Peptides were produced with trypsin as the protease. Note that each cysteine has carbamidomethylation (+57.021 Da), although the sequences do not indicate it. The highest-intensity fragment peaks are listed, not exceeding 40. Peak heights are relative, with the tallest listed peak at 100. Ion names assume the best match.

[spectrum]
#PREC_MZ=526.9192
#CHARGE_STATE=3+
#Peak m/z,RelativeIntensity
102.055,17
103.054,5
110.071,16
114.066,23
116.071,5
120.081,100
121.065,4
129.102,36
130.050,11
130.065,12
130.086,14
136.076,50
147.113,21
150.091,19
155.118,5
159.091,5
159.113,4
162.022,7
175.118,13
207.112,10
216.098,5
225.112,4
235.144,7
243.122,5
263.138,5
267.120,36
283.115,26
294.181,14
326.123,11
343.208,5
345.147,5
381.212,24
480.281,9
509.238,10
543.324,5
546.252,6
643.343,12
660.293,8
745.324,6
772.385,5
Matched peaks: 147.113 is y1 | 294.181 is y2 | 381.212 is y3 | 480.281 is y4 | 643.343 is y5 | 772.385 is y6 | 546.252 is b5 | 660.293 is b6 | 129.102 is y1-18 | 130.086 is y1-17 | 207.112 is b4-18(2+) | 216.098 is int SQ | 235.144 is int YV-28 | 263.138 is int YV | 102.055 is imm E | 120.081 is imm F | 136.076 is imm Y
Call: KSQSDNFEYVSFK, 0.99
Modifications: none; Molecular formula: C71H103N17O24; Mass error: -0.3 ppm; Explained intensity: 58%; Backbone bonds with an ion: 8 of 12; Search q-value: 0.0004; Observed mass: 1577.736 Da